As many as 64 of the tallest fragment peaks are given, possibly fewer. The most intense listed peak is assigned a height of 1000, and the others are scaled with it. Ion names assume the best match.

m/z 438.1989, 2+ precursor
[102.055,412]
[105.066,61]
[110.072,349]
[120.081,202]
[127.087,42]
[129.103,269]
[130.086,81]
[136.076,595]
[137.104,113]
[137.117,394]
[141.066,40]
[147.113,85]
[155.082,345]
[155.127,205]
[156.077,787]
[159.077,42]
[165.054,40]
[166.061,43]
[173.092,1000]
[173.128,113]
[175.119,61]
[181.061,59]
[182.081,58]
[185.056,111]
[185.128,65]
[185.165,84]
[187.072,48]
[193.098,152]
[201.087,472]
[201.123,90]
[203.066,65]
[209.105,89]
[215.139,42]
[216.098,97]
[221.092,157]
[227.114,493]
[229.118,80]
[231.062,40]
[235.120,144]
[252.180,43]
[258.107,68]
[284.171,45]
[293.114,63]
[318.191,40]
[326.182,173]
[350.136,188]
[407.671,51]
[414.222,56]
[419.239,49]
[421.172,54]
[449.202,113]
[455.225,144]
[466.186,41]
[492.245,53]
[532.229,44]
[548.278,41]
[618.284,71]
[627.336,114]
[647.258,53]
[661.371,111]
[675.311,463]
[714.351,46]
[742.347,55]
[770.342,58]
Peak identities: {"173.092": "a_2", "156.077": "y_1", "136.076": "Imm-Y", "227.114": "y_2", "201.087": "b_2", "675.311": "y_6", "102.055": "Imm-E", "110.072": "Imm-H", "350.136": "EGY internal", "326.182": "y_3", "221.092": "GY internal", "193.098": "GY-CO internal", "455.225": "y_4", "449.202": "GYEV internal", "201.123": "EV-CO internal", "209.105": "y_2-H2O", "229.118": "EV internal", "618.284": "y_5", "258.107": "b_3", "293.114": "YE internal", "421.172": "b_4", "187.072": "EG internal", "159.077": "EG-CO internal"}
Sequences that fit:
1. AEGYEVAH (prob. 99%)
Mods: none | Chemical formula: C38H54N10O14 | Error: +1.3 ppm | Explained intensity: 62% | Backbone bonds with an ion: 6 of 7 | Species: Homo sapiens | Precursor neutral mass: 874.383 Da | Order not shown by the fragments: A1-E2

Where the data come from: Biological source: Homo sapiens. Sample details: material: formalin-fixed paraffin-embedded tumor tissue; clinical group: diffuse large B-cell lymphoma; mixed: patient tumor and super-SILAC cell line standard; extract: tryptic peptides, strong anion exchange fractionation. Fragmentation: HCD.